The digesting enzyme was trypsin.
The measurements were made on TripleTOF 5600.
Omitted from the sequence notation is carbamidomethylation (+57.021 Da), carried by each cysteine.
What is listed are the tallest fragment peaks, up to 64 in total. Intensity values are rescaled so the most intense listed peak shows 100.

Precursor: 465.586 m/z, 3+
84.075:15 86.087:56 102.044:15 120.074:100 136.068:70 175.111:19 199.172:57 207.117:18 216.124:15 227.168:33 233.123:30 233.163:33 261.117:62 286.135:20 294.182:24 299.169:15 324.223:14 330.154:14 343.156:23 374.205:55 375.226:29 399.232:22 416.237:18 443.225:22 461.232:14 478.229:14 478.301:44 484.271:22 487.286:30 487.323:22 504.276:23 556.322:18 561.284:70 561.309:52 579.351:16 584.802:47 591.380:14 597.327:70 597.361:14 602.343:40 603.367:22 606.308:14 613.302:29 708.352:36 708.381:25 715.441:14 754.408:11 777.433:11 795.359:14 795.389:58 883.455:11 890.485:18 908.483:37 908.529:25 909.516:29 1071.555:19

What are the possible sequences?
* IIPYLSFGEVEK | secure

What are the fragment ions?
  324.223 b3
  374.205 int(IPY)
  375.226 y3
  487.286 b4
  504.276 y4
  561.284 y5
  584.802 y10++
  708.352 y6
  795.389 y7
  908.483 y8
  1071.555 y9

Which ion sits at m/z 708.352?
The signal at m/z 708.352 corresponds to y6, namely the last 6 residues (FGEVEK), charge 1+.

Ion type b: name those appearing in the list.
b3 and b4.

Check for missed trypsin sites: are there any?
Zero missed sites.

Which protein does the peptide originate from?
E3 ubiquitin-protein ligase UBR4 (UBR4, Q5T4S7), residues 4619 to 4630.